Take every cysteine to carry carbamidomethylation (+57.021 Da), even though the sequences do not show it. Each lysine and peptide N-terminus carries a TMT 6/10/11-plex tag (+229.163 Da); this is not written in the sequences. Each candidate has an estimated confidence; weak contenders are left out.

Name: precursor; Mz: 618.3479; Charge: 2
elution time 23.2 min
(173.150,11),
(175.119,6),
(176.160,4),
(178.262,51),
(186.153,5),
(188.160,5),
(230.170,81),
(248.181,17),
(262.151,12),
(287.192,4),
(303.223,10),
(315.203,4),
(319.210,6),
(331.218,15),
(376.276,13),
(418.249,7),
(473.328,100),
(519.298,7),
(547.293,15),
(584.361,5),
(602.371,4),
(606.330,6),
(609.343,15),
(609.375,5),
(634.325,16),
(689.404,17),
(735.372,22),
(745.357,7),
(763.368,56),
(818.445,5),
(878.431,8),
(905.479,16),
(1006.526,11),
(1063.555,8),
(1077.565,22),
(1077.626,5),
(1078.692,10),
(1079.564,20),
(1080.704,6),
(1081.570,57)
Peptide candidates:
1. TSESEPK (confidence 99%)
PTMs: only the fixed ones | Elemental formula: C47[13C]8H92N10[15N]2O19 | Calculated monoisotopic mass: 1234.6811 Da | Intensity explained: 60% | Backbone bonds with an ion: 6 of 6 | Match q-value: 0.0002
Annotated peaks:
(173.150,11) "unknown",
(175.119,6) "unknown",
(176.160,4) "unknown",
(178.262,51) "unknown",
(186.153,5) "unknown",
(188.160,5) "unknown",
(230.170,81) "whole tag",
(248.181,17) "unknown",
(262.151,12) "unknown",
(287.192,4) "unknown",
(303.223,10) "a1",
(315.203,4) "unknown",
(319.210,6) "unknown",
(331.218,15) "b1",
(376.276,13) "y1",
(418.249,7) "b2",
(473.328,100) "y2",
(519.298,7) "a3",
(547.293,15) "b3",
(584.361,5) "y3-H2O",
(602.371,4) "y3",
(606.330,6) "a4",
(609.343,15) "parent-H2O²⁺",
(609.375,5) "unknown",
(634.325,16) "b4",
(689.404,17) "y4",
(735.372,22) "a5",
(745.357,7) "b5-H2O",
(763.368,56) "b5",
(818.445,5) "y5",
(878.431,8) "unknown",
(905.479,16) "y6",
(1006.526,11) "unknown",
(1063.555,8) "unknown",
(1077.565,22) "unknown",
(1077.626,5) "unknown",
(1078.692,10) "unknown",
(1079.564,20) "unknown",
(1080.704,6) "unknown",
(1081.570,57) "unknown"

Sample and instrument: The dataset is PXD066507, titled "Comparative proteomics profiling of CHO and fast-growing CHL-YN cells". Biological source: Cricetulus griseus. Cleavage enzyme: trypsin. Spectra from Orbitrap Fusion Lumos, fragmentation method HCD.